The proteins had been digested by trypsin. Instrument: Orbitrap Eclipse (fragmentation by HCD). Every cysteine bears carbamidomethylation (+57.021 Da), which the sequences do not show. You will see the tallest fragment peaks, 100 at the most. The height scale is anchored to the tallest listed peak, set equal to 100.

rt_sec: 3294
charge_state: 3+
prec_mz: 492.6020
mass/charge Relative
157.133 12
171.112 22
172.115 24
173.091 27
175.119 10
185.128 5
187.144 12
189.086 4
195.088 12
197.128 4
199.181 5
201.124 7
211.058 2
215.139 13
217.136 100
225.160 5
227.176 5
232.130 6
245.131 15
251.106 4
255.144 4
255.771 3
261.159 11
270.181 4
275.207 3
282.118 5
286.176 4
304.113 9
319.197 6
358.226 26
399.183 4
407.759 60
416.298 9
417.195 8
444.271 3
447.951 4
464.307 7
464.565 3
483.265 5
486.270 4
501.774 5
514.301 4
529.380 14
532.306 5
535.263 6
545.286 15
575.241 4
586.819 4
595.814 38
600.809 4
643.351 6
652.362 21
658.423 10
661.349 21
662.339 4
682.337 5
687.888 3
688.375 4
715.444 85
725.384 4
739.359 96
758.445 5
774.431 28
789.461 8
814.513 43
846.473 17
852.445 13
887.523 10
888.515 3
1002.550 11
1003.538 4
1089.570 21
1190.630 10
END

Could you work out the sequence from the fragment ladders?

Precursor m/z 492.6020 at 3+ works out to 1474.784 Da neutral mass.

The y series is read from the C-terminus and starts from water plus a proton (19.018):
y2 275.207: +256.189 = maybe K + K
y4 532.306: +257.099 = a mass that would fit A + W, or C(+57.02) + P, or E + Q
y5 661.349: +129.043 = E
y6 774.431: +113.082 = L/I
y7 887.523: +113.092 = L/I
y8 1002.550: +115.027 = D
y9 1089.570: +87.020 = S
y10 1190.630: +101.060 = T
What remains between the final y ion and the whole peptide (MH+)? 285.16 = a mass that would fit E + R, or V + W

We read the b series from the N-terminus, starting from a proton (1.007):
b2 173.091: +172.084 = a mass that would fit A + T
b3 286.176: +113.085 = L/I

Putting the steps together: [gap 172.084]LTSDLLE[gap 257.099][gap 256.189]. This is not a full sequence. L is written for L/I.

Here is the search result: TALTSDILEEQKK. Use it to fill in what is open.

- TA: calculated 172.085, observed 172.084
- EQ: calculated 257.101, observed 257.099
- KK: calculated 256.190, observed 256.189
Peptide mass: 1474.788 Da (calculated).

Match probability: 0.99
Assigned peaks:
275.207 y2
532.306 y4
661.349 y5
774.431 y6
887.523 y7
444.271 y7 2+
1002.550 y8
501.774 y8 2+
1089.570 y9
545.286 y9 2+
1190.630 y10
595.814 y10 2+
652.362 y11 2+
687.888 y12 2+
173.091 b2
286.176 b3
514.301 y4-H2O
643.351 y5-H2O
586.819 y10-H2O 2+
304.113 int TSD
417.195 int LTSD
Apparently also in the isolation window: GLVGEIIKR/2 at m/z 492.81, with b2 171.112, y1 175.119, b3 270.181, y3 416.298, y4 529.380, y5 658.423, y6 715.444, y7 814.513